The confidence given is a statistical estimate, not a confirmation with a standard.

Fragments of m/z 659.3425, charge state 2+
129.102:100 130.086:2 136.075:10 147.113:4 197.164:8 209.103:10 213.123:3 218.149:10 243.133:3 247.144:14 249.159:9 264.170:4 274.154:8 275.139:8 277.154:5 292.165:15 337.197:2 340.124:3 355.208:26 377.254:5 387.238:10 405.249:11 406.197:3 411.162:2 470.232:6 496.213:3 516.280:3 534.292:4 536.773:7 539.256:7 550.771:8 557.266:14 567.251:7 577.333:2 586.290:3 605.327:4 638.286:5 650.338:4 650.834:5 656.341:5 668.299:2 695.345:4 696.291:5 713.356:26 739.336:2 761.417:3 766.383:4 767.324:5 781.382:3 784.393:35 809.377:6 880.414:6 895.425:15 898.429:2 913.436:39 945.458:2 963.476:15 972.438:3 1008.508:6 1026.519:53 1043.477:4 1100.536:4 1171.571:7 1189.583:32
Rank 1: KYIEAGVSDHAK - very strong
Modified residues: none
Molecular formula: C58H92N16O19
Calculated monoisotopic mass: 1316.6725 Da
Mass error: -1.5 ppm
Intensity explained: 87%
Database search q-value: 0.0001
Source protein: H(+)-exporting diphosphatase (AXG93_4689s1650, A0A176WKK0)
Organism: Marchantia polymorpha
Neutral mass: 1316.670 Da
Residues whose order the peaks leave open: none
What each peak is:
129.102 100 y1-18
130.086 2 y1-17
136.075 10 imm. Y
147.113 4 y1
197.164 8 ?
209.103 10 HA internal
213.123 3 ?
218.149 10 y2
243.133 3 IE internal
247.144 14 ?
249.159 9 YI-28 internal
264.170 4 a2
274.154 8 b2-18
275.139 8 b2-17
277.154 5 YI internal
292.165 15 b2
337.197 2 y3-18
340.124 3 SDH internal
355.208 26 y3
377.254 5 a3
387.238 10 b3-18
405.249 11 b3
406.197 3 YIE internal
411.162 2 SDHA internal
470.232 6 y4
496.213 3 ?
516.280 3 b4-18
534.292 4 b4
536.773 7 ?
539.256 7 y5-18
550.771 8 b10^2
557.266 14 y5
567.251 7 ?
577.333 2 a5
586.290 3 b11^2
605.327 4 b5
638.286 5 ?
650.338 4 precursor-18^2
650.834 5 precursor-17^2
656.341 5 y6
668.299 2 ?
695.345 4 y7-18
696.291 5 ?
713.356 26 y7
739.336 2 ?
761.417 3 b7
766.383 4 y8-18
767.324 5 ?
781.382 3 ?
784.393 35 y8
809.377 6 ?
880.414 6 ?
895.425 15 y9-18
898.429 2 ?
913.436 39 y9
945.458 2 b9-18
963.476 15 b9
972.438 3 ?
1008.508 6 y10-18
1026.519 53 y10
1043.477 4 ?
1100.536 4 b10
1171.571 7 b11
1189.583 32 y11

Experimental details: The sample comes from Marchantia polymorpha. Proteolytic enzyme: trypsin. Instrument = Orbitrap Exploris 480; fragmentation = HCD.